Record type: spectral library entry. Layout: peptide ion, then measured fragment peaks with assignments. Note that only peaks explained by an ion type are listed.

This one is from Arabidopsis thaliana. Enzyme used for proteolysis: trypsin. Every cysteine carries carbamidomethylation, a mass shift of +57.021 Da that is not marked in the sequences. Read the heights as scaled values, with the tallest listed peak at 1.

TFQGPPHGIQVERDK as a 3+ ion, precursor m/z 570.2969
120.081 / 0.203 <imm F>
127.087 / 0.069 <internal GP-CO>
129.102 / 0.038 <y1-H2O>
147.112 / 0.019 <y1>
155.081 / 0.062 <internal GP>
186.088 / 0.019 <internal QG>
221.128 / 1.000 <a2>
249.123 / 0.152 <b2>
276.134 / 0.041 <internal FQ>
283.140 / 0.018 <internal QGP>
377.182 / 0.020 <b3>
389.194 / 0.026 <internal GPPH>
418.242 / 0.036 <y3>
532.271 / 0.025 <b10^2>
541.290 / 0.037 <y9^2>
547.283 / 0.042 <y4>
589.818 / 0.038 <y10^2>
638.343 / 0.211 <y11^2>
646.353 / 0.052 <y5>
666.854 / 0.303 <y12^2>
721.878 / 0.121 <y13-H2O^2>
722.372 / 0.408 <y13-NH3^2>
730.884 / 0.056 <y13^2>
757.389 / 0.018 <y6-NH3>
774.411 / 0.083 <y6>
887.494 / 0.031 <y7>
944.516 / 0.151 <y8>
1081.574 / 0.064 <y9>
1178.630 / 0.116 <y10>
How sure: confident

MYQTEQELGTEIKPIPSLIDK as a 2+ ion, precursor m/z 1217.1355
262.138 / 0.237 <y2>
267.114 / 0.100 <a2>
292.129 / 0.116 <internal YQ>
295.108 / 0.070 <b2>
375.222 / 0.164 <y3>
423.168 / 0.184 <b3>
488.304 / 0.101 <y4>
524.218 / 0.097 <b4>
526.285 / 0.091 <internal PSLID>
635.246 / 0.076 <b5-H2O>
653.263 / 0.121 <b5>
672.391 / 1.000 <y6>
781.318 / 0.135 <b6>
882.530 / 0.784 <y8>
910.359 / 0.167 <b7>
1010.615 / 0.337 <y9>
1023.448 / 0.134 <b8>
1123.699 / 0.208 <y10>
1208.133 / 0.169 <precursor-H2O^2>
1208.619 / 0.167 <precursor-NH3^2>
1252.757 / 0.211 <y11>
1353.791 / 0.169 <y12>
1410.820 / 0.619 <y13>
1423.659 / 0.118 <b12>
1523.905 / 0.378 <y14>
1652.932 / 0.203 <y15>
1761.867 / 0.117 <b15>
1781.009 / 0.114 <y16>
2011.080 / 0.153 <y18>
How sure: confident